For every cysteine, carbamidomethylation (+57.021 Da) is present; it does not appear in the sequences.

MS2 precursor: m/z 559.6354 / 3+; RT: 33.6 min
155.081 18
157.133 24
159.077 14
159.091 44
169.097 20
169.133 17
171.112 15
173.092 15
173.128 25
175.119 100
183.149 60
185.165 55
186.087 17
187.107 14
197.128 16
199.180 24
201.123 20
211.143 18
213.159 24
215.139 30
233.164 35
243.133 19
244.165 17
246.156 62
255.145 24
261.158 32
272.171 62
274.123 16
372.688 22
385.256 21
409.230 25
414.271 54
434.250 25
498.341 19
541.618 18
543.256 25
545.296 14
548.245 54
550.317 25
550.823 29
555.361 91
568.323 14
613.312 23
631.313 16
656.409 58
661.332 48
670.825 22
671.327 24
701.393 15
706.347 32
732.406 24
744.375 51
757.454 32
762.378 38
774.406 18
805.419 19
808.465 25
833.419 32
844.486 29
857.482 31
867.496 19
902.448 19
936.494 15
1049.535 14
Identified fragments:
y1 +R 175.12
y2 +P 272.17
y3 +L 385.26
y4 +L 498.34
y5 +G 555.36
y6 +T 656.41
y7 +T 757.45
y8 +S 844.49
b4 548.25
b5 +I 661.33
b6 +T 762.38
b7 +A 833.42
y2-NH3 255.15
b6-H2O 744.38
b6-H2O^2 372.69
b8-H2O 902.45
a7 805.42
Candidate: RFDEITASTTGLLPR
Chance of being right: 99%
Modified residues: none; Theoretical neutral mass: 1675.8893 Da; Precursor error: -3.0 ppm; Backbone bonds with an ion: 11 of 14; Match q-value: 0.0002; Residues the ladder does not order: R1-E4

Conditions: Material from Nicotiana benthamiana was analysed. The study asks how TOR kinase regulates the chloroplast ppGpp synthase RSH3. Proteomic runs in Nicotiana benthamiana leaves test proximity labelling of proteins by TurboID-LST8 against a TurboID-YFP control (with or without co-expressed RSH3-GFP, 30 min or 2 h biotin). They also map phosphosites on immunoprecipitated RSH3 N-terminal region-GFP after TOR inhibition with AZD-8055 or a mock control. Recorded for this sample: material: leaf; treatment: biotin labelling; time: 2 h; extract: streptavidin enrichment of biotinylated proteins. The protein sample was treated with trypsin for digestion. The instrument in this experiment was Q Exactive; ions were fragmented by HCD.